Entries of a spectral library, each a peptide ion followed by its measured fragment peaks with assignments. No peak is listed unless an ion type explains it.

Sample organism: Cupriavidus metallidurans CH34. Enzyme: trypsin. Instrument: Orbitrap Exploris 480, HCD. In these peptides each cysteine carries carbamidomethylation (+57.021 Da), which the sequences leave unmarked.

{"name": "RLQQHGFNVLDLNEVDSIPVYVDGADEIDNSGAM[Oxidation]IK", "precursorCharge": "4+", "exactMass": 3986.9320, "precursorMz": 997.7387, "mzs": [343.160,359.121,360.190,407.229,491.256,535.288,540.788,558.327,574.286,597.337,622.324,654.841,663.368,711.383,736.366,768.403,787.392,832.933,851.394,867.456,882.469,939.977,947.443,964.478,974.487,983.489,1031.035,1040.037,1080.557,1093.519,1138.094,1138.595,1193.657,1208.541,1272.614,1279.594,1308.673,1336.595,1421.755,1451.622,1452.630], "intensities": [14,11,31,11,13,20,19,10,19,20,23,67,18,24,28,47,18,83,37,13,24,43,14,12,100,54,50,37,13,14,10,20,21,25,12,10,23,15,13,18,19], "annotation": ["internal-DLN","internal-DGAD","internal-PVY","y3+","b8++","y5+","b9++","y6-CH4SO+","internal-PVYVD","b10++","y6+","b11++","b5+","b12++","y7+","b13++","y8-CH4SO+","b14++","y8+","b7+","b15++","b16++","y9-NH3+","y9+","b17-H2O++","b17++","b18-H2O++","b18++","b9+","y10+","b20++","b20++ iso1","b10+","y11+","y13-CH4SO+","y12+","b11+","y13+","b12+","y14+","y14+ iso1"]}
Reliability: near certain